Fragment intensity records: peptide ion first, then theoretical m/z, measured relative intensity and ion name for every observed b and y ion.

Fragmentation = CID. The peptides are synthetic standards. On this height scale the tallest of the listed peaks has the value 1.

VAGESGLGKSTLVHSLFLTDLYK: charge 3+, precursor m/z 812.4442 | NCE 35
[
310.176:0.08 = y2
320.171:0.02 = y5²⁺
357.177:0.13 = b4
376.713:0.03 = y6²⁺
400.219:0.03 = b9²⁺
423.260:0.22 = y3
443.735:0.03 = b10²⁺
444.209:0.05 = b5
450.247:0.03 = y7²⁺
494.259:0.08 = b11²⁺
501.230:0.06 = b6
506.789:0.13 = y8²⁺
538.287:0.10 = y4
550.801:0.11 = b12²⁺
600.335:0.10 = b13²⁺
614.314:0.13 = b7
618.835:0.71 = y10²⁺
639.335:0.24 = y5
668.369:0.51 = y11²⁺
671.336:0.10 = b8
712.381:0.48 = b15²⁺
724.911:0.19 = y12²⁺
752.419:0.38 = y6
768.923:0.29 = b16²⁺
775.435:0.38 = y13²⁺
799.431:0.35 = b9
818.951:0.03 = y14²⁺
842.457:0.38 = b17²⁺
882.998:0.11 = y15²⁺
886.463:0.10 = b10
898.999:0.13 = b18²⁺
899.487:1.00 = y7
911.509:0.46 = y16²⁺
949.523:0.11 = b19²⁺
968.051:0.14 = y17²⁺
987.511:0.24 = b11
996.562:0.41 = y18²⁺
1007.036:0.30 = b20²⁺
1012.571:0.43 = y8
1040.078:0.71 = y19²⁺
1063.578:0.29 = b21²⁺
1099.603:0.89 = y9
1100.595:0.68 = b12
1104.599:0.13 = y20²⁺
1133.110:0.60 = y21²⁺
1145.110:0.25 = b22²⁺
1168.628:0.10 = y22²⁺
1199.663:0.41 = b13
1236.662:0.33 = y10
1335.731:0.03 = y11
1336.722:0.05 = b14
1448.815:0.03 = y12
]

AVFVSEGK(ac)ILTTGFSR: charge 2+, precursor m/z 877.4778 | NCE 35
[
262.151:0.04 = y2
318.181:0.04 = b3
409.219:0.14 = y3
417.250:0.06 = b4
447.756:0.02 = y8²⁺
466.241:0.46 = y4
504.282:0.03 = b5
567.289:0.60 = y5
625.841:0.03 = y11²⁺
633.324:0.08 = b6
668.336:1.00 = y6
669.357:0.17 = y12²⁺
690.346:0.04 = b7
718.891:0.06 = y13²⁺
746.906:0.02 = b14²⁺
781.420:0.64 = y7
792.425:0.20 = y14²⁺
841.959:0.63 = y15²⁺
860.451:0.32 = b8
894.504:0.37 = y8
973.535:0.46 = b9
1064.610:0.11 = y9
1086.619:0.69 = b10
1121.631:0.30 = y10
1187.667:0.32 = b11
1250.674:0.13 = y11
1288.715:0.12 = b12
1337.706:0.24 = y12
1345.736:0.05 = b13
1436.774:0.03 = y13
1492.805:0.15 = b14
1579.837:0.07 = b15
1583.843:0.01 = y14
]

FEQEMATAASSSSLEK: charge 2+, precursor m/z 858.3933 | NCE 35
[
276.155:0.02 = y2
277.118:0.02 = b2
389.239:0.06 = y3
405.177:0.06 = b3
476.271:0.14 = y4
526.267:0.02 = y11²⁺
534.219:0.08 = b4
563.304:0.18 = y5
591.787:0.02 = y12²⁺
650.336:0.38 = y6
665.260:0.16 = b5
720.338:0.14 = y14²⁺
736.297:0.34 = b6
737.368:0.85 = y7
784.859:0.07 = y15²⁺
808.405:1.00 = y8
837.345:0.40 = b7
879.442:0.57 = y9
908.382:0.39 = b8
979.419:0.31 = b9
980.490:0.80 = y10
1051.527:0.58 = y11
1066.451:0.15 = b10
1153.483:0.04 = b11
1182.567:0.25 = y12
1240.515:0.04 = b12
1311.610:0.11 = y13
1439.668:0.05 = y14
1440.631:0.05 = b14
1569.674:0.07 = b15
]

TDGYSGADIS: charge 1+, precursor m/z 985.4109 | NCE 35
[
462.219:0.01 = y5
524.199:0.01 = b5
549.251:0.07 = y6
652.257:0.07 = b7
712.315:0.02 = y7
767.284:0.34 = b8
769.336:0.05 = y8
880.368:1.00 = b9
]

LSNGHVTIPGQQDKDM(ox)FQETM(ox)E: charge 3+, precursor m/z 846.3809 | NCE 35
[
295.096:0.09 = y2
396.144:0.14 = y3
411.727:0.03 = b8²⁺
488.764:0.05 = b10²⁺
509.247:0.02 = b5
525.186:0.06 = y4
552.793:0.03 = b11²⁺
608.315:0.04 = b6
616.823:0.03 = b12²⁺
653.245:0.10 = y5
674.336:0.03 = b13²⁺
709.363:0.05 = b7
717.282:0.05 = y11²⁺
738.384:0.04 = b14²⁺
781.311:0.05 = y12²⁺
795.897:0.11 = b15²⁺
800.313:0.12 = y6
809.822:0.04 = y13²⁺
822.447:0.67 = b8
858.348:0.24 = y14²⁺
869.415:0.21 = b16²⁺
914.890:0.04 = y15²⁺
919.500:0.03 = b9
942.949:0.45 = b17²⁺
947.349:0.04 = y7
965.414:0.03 = y16²⁺
976.521:0.02 = b10
1006.978:0.74 = b18²⁺
1014.948:0.02 = y17²⁺
1062.375:0.12 = y8
1071.500:1.00 = b19²⁺
1104.580:0.09 = b11
1122.024:0.58 = b20²⁺
1190.470:0.03 = y9
1195.541:0.14 = b21²⁺
1232.638:0.01 = b12
1305.497:0.04 = y10
1347.665:0.02 = b13
1433.556:0.01 = y11
]

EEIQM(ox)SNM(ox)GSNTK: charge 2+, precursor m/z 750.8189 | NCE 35
[
248.160:0.06 = y2
259.092:0.05 = b2
327.150:0.02 = y6²⁺
362.203:0.16 = y3
372.177:0.06 = b3
384.171:0.01 = y7²⁺
427.687:0.02 = y8²⁺
449.235:0.10 = y4
500.235:0.05 = b4
501.205:0.03 = y9²⁺
506.257:0.34 = y5
565.234:0.95 = y10²⁺
621.776:1.00 = y11²⁺
647.271:0.10 = b5
653.292:0.27 = y6
686.298:0.09 = y12²⁺
767.335:0.29 = y7
848.345:0.03 = b7
854.367:0.72 = y8
995.381:0.07 = b8
1001.403:0.62 = y9
1052.402:0.03 = b9
1129.461:0.21 = y10
1139.434:0.04 = b10
1242.545:0.07 = y11
1253.477:0.04 = b11
1354.525:0.03 = b12
]